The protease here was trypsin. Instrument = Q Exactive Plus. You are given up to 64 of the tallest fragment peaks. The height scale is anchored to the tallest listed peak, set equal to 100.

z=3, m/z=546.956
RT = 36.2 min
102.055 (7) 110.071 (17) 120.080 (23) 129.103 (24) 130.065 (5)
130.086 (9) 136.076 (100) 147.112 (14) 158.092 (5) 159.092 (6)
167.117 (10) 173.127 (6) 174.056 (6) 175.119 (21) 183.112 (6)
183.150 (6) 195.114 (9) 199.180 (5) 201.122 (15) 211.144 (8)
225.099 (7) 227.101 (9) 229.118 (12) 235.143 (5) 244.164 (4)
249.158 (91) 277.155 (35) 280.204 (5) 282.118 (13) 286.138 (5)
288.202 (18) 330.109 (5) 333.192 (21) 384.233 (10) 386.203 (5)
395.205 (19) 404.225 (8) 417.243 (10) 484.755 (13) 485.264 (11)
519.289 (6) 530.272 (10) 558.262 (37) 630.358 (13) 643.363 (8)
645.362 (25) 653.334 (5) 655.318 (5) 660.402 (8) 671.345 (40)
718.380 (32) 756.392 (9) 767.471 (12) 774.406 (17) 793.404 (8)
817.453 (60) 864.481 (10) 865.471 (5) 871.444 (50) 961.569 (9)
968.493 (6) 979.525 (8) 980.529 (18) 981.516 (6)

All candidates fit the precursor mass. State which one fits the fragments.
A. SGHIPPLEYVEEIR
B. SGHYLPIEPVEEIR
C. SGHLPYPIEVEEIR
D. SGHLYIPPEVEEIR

SGHLYIPPEVEEIR (D). Per candidate, the matched b and y ions number 6 for A, 8 for B, 9 for C and 13 for D.

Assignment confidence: almost certain
Fragment annotation: 136.076 immonium Y, 249.158 int(LY-CO), 871.444 y_7, 671.345 b_6, 558.262 b_5, 277.155 int(LY), 645.362 y_5, 175.119 y_1, 395.205 b_4, 288.202 y_2, 110.071 immonium H, 774.406 y_6, 201.122 int(EV-CO), 484.755 y_8++, 282.118 b_3, 229.118 int(EV), 167.117 int(PP-CO), 530.272 a_5, 417.243 y_3, 195.114 int(PP), 227.101 int(PE), 756.392 y_6-H2O, 211.144 int(IP), 102.055 immonium E, 968.493 y_8, 183.150 int(IP-CO), 158.092 y_1-NH3, 653.334 b_6-H2O, 865.471 b_8